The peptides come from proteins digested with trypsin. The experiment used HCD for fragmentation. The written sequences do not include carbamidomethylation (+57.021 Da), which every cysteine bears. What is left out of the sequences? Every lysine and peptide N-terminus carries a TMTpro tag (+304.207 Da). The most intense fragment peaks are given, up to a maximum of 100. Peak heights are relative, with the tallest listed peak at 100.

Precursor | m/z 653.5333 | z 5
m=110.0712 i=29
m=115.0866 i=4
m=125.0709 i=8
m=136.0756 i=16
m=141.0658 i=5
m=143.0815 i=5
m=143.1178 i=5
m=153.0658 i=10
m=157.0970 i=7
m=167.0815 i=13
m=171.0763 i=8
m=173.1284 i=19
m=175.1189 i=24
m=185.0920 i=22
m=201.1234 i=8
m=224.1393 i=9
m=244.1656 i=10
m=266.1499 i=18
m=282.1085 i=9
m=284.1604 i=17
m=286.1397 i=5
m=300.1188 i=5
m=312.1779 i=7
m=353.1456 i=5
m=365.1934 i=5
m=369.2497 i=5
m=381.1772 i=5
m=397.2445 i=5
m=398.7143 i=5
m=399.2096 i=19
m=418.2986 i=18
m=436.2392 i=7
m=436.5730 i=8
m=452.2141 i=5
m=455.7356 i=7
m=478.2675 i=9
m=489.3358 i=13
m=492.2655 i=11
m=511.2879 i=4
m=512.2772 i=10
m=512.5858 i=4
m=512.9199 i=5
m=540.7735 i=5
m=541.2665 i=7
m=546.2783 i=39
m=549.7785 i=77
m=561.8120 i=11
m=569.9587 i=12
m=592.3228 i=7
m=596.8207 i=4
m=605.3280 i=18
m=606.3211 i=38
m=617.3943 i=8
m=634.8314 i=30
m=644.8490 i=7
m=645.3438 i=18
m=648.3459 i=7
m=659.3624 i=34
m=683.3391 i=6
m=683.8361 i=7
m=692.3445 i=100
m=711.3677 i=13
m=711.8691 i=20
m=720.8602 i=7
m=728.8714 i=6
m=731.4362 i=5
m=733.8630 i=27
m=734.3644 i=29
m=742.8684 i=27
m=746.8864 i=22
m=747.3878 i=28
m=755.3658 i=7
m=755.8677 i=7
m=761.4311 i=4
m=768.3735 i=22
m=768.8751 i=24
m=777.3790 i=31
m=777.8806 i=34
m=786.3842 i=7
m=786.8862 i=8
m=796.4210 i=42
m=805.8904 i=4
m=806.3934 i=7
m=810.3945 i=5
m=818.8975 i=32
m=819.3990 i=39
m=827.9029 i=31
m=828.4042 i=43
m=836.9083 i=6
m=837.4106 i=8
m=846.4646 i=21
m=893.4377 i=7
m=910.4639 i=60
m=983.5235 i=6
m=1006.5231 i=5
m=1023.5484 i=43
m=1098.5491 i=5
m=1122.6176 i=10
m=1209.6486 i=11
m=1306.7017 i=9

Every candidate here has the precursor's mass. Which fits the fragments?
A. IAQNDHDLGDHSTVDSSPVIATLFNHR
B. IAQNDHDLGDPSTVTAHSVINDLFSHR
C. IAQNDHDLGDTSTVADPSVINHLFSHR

C
Matched b and y ions per candidate: 15 for A, 17 for B and 34 for C.

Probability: 0.99
Peaks accounted for:
m/z 692.34: b10^2
m/z 549.78: b7^2
m/z 910.46: y7
m/z 828.40: b13-18^2 iso1
m/z 1023.55: y8
m/z 796.42: y6
m/z 546.28: y4
m/z 606.32: b8^2
m/z 777.88: b12-18^2 iso1
m/z 659.36: y5
m/z 827.90: b13-18^2
m/z 777.38: b12-18^2
m/z 634.83: b9^2
m/z 110.07: immonium H
m/z 734.36: b11-18^2 iso1
m/z 747.39: y13^2 iso1
m/z 733.86: b11-18^2
m/z 742.87: b11^2
m/z 175.12: y1
m/z 185.09: internal PS
m/z 746.89: y13^2
m/z 846.46: b5
m/z 711.87: y12^2 iso1
m/z 399.21: y3
m/z 173.13: internal TV-28
m/z 418.30: b1
m/z 645.34: y11-17^2
m/z 266.15: internal PSV-18
m/z 605.33: y10^2
m/z 284.16: internal PSV
m/z 711.37: y12^2
m/z 489.34: b2
m/z 167.08: internal PS-18
m/z 492.27: b6^2
m/z 1209.65: y10
m/z 561.81: y9^2
m/z 512.28: y8^2
m/z 1122.62: y9
m/z 282.11: internal DPS-18
m/z 1306.70: y11
m/z 617.39: b3
m/z 786.89: b12^2 iso1
m/z 201.12: internal TV
m/z 436.57: y11^3 iso1
m/z 837.41: b13^2 iso1
m/z 541.27: b7-17^2
m/z 157.10: internal PS-28
m/z 436.24: y11^3
m/z 644.85: y11-18^2
m/z 683.84: b10-17^2
m/z 648.35: internal PSVINH
m/z 312.18: y2
m/z 893.44: y7-17
m/z 786.38: b12^2
m/z 455.74: y7^2
m/z 683.34: b10-18^2
m/z 836.91: b13^2
m/z 983.52: b6
m/z 398.71: y6^2
m/z 300.12: internal DPS
m/z 731.44: b4
m/z 286.14: internal DLG
m/z 1006.52: y8-17
m/z 1098.55: b7
m/z 365.19: internal INH
m/z 397.24: internal PSVI
m/z 540.77: b7-18^2
m/z 596.82: y10-17^2
m/z 511.29: internal PSVIN